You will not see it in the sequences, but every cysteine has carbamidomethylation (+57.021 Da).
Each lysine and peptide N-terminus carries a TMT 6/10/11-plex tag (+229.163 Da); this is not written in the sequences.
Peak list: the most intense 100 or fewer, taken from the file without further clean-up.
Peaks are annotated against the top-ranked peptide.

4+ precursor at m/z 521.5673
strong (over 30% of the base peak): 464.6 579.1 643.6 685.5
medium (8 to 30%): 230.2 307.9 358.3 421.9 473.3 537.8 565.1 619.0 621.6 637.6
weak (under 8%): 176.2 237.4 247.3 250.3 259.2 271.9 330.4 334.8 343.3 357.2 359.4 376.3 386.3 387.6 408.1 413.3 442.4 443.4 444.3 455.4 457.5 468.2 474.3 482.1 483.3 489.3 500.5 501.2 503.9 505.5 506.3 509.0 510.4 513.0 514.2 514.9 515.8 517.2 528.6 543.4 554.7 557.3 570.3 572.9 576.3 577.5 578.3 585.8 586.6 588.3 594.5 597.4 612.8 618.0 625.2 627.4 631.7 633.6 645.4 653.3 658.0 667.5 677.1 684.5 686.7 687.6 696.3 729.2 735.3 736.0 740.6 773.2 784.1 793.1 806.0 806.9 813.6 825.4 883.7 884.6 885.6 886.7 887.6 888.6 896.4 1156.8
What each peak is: {"376.3": "y1 +K", "473.3": "y2 +P", "464.6": "y4^2 +PK", "621.6": "y7^2 +ANE", "307.9": "b3^2 +LRD", "421.9": "b5^2 +VE", "579.1": "b8^2 +ANE", "537.8": "b10^3 +PK", "358.3": "y1-H2O", "597.4": "b3-NH3", "825.4": "b5-NH3", "685.5": "y8^2 or a4", "359.4": "y1-H2O iso1", "474.3": "y2 iso1"}
Best hit: LRDVEANEPKPK
P(correct): 99%
Mods: only the fixed ones; Mass error: -0.2 ppm; Protein: ATP-dependent RNA helicase (PAPYR_8558, A0ABQ8UAC5); Residues: 82-93; Organism: Paratrimastix pyriformis; Order taken from the database: L1-D3, V4-E5, A6-E8, P9-K10

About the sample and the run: The sample was sourced from Paratrimastix pyriformis. Differential centrifugation fractions (9 pellets plus cytosol); SP3 trypsin digestion; TMT10plex labelling; pooled and high-pH reversed-phase fractionated into 8 fractions; nanoLC on 50 cm EASY-Spray column, Orbitrap Fusion SPS-MS3. Sample details: material: cells; tmt channels: differential centrifugation subcellular fractions (LOPIT). Protease: trypsin. Mass spectrometer: Orbitrap Fusion. Fragmentation method: CID. Fragment tolerance: 0.5 m/z.